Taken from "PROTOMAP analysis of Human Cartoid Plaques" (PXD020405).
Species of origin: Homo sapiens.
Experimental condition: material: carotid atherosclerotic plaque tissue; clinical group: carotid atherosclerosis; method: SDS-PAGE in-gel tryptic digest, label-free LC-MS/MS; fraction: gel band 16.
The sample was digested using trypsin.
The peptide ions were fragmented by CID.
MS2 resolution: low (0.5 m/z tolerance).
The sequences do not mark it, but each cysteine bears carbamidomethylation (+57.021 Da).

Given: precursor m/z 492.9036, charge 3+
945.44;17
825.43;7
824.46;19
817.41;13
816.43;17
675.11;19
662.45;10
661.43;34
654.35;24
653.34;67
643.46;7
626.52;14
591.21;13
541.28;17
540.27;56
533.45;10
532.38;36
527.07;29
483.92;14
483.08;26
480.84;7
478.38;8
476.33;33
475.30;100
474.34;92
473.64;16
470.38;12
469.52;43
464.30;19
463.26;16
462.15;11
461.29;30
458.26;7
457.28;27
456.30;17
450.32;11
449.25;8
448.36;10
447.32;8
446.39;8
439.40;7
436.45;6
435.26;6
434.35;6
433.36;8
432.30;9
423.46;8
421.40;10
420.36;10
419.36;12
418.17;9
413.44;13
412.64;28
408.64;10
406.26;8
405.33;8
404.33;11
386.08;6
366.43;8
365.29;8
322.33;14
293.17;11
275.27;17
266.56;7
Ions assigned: 653.34 -> y5, 816.43 -> y6, 408.64 -> y6++, 474.34 -> y7++, 661.43 -> b5, 824.46 -> b6, 654.35 -> y5 isotope, 662.45 -> b5 isotope, 825.43 -> b6 isotope
Suggested sequence: ILFRMYM(+15.99)DESR
Certainty: favoured